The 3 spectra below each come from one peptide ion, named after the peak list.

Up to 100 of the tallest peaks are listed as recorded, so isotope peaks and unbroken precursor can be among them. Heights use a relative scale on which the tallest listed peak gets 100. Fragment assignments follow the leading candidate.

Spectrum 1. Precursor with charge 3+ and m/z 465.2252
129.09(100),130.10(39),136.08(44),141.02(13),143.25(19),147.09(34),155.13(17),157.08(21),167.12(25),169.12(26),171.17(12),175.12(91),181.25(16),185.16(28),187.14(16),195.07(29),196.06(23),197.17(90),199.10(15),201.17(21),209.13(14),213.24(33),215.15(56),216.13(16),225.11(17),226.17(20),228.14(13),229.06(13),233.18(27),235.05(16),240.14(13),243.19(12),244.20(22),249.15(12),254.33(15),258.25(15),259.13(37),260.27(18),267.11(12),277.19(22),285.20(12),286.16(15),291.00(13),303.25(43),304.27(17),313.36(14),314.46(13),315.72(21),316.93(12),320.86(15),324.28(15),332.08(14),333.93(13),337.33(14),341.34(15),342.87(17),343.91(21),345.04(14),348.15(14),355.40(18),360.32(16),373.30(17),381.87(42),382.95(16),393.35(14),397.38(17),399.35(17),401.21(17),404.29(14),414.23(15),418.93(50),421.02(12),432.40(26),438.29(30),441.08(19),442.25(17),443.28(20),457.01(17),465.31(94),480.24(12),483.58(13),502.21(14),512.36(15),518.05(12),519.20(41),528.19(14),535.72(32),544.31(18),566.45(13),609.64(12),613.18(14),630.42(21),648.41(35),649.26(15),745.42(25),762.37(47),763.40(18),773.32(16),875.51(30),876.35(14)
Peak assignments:
- 175.12: y(1)
- 215.15: a(2)
- 225.11: b(2)-H2O
- 243.19: b(2)
- 285.20: y(2)-H2O
- 303.25: y(2)
- 381.87: y(6)++
- 414.23: y(3)-H2O
- 438.29: y(7)++ or b(7)++
- 519.20: b(4)
- 648.41: y(5)
- 649.26: y(5) isotope
- 762.37: y(6)
- 763.40: y(6) isotope
- 875.51: y(7)
- 876.35: y(7) isotope
First choice: EIEM(ox)INESEKR
Confidence: confident, 99%

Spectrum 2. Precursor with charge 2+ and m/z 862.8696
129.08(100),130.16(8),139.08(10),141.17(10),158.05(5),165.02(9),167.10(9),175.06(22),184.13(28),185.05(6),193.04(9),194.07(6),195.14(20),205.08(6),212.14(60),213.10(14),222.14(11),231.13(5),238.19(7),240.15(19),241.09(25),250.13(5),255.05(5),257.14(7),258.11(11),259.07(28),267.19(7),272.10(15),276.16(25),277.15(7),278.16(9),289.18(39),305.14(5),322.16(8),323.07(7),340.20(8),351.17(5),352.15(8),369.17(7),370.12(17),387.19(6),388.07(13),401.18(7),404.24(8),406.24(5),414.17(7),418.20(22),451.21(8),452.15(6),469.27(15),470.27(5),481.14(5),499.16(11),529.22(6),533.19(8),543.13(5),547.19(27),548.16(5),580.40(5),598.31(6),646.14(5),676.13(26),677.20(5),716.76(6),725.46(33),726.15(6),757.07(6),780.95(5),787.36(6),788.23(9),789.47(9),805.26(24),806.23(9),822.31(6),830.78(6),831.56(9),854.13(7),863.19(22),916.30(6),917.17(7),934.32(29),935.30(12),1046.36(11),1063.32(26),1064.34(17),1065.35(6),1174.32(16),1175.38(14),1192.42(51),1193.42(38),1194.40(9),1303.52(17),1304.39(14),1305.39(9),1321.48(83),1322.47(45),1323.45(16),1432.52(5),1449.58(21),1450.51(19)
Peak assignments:
- 158.05: y(1)-NH3
- 175.06: y(1)
- 258.11: b(2)-H2O
- 259.07: b(2)-NH3
- 272.10: y(2)-NH3
- 276.16: b(2)
- 289.18: y(2)
- 387.19: b(3)-NH3
- 401.18: y(3)-NH3
- 404.24: b(3)
- 418.20: y(3)
- 529.22: y(4)-H2O
- 533.19: b(4)
- 547.19: y(4)
- 548.16: y(4) isotope
- 676.13: y(5)
- 677.20: y(5) isotope
- 725.46: y(11)++
- 787.36: y(6)-H2O
- 788.23: y(6)-NH3
- 789.47: y(12)++
- 805.26: y(6)
- 806.23: y(6) isotope
- 916.30: y(7)-H2O
- 934.32: y(7)
- 935.30: y(7) isotope
- 1046.36: y(8)-NH3
- 1063.32: y(8)
- 1064.34: y(8) isotope
- 1192.42: y(9)
- 1193.42: y(9) isotope
- 1321.48: y(10)
- 1322.47: y(10) isotope
- 1432.52: y(11)-NH3
- 1449.58: y(11)
- 1450.51: y(11) isotope
First choice: M(ox)KKEEEEEEEENR
Confidence: confident, 99%

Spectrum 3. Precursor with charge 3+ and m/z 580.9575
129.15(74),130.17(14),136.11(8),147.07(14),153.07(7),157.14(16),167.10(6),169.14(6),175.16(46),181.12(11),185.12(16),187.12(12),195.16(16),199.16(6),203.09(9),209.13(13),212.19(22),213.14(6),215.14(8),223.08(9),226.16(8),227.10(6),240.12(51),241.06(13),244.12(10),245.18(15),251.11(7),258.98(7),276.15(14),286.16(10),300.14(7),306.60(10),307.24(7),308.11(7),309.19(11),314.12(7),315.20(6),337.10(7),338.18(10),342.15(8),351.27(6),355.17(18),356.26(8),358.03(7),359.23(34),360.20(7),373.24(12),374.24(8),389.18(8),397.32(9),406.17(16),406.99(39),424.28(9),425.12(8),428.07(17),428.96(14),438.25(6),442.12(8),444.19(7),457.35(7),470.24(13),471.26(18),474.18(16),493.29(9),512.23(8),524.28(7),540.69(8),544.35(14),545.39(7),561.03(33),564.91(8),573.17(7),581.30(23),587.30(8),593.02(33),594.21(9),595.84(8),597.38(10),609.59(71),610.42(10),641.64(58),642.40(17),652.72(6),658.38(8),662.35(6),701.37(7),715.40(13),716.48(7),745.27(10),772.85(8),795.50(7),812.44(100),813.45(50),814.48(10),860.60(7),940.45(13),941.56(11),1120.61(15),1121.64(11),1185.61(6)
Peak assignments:
- 157.14: y(1)-H2O
- 175.16: y(1)
- 240.12: b(2)-H2O
- 355.17: b(3)-H2O
- 359.23: y(3)
- 360.20: y(3) isotope
- 373.24: b(3)
- 406.99: y(8)++
- 428.07: y(12)+++
- 442.12: b(4)-H2O
- 471.26: y(9)++
- 474.18: y(4)
- 544.35: y(10)++
- 587.30: y(5)
- 593.02: y(11)++
- 641.64: y(12)++
- 658.38: y(6)
- 715.40: y(7)
- 716.48: y(7) isotope
- 812.44: y(8)
- 813.45: y(8) isotope
- 940.45: y(9)
First choice: EQDSPPM(ox)KPGALDAIR
Confidence: confident, 99%

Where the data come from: Source organism: Mus musculus. MS/MS acquired on Orbitrap Fusion Lumos. Low-resolution MS/MS; allow 0.5 m/z on fragment masses.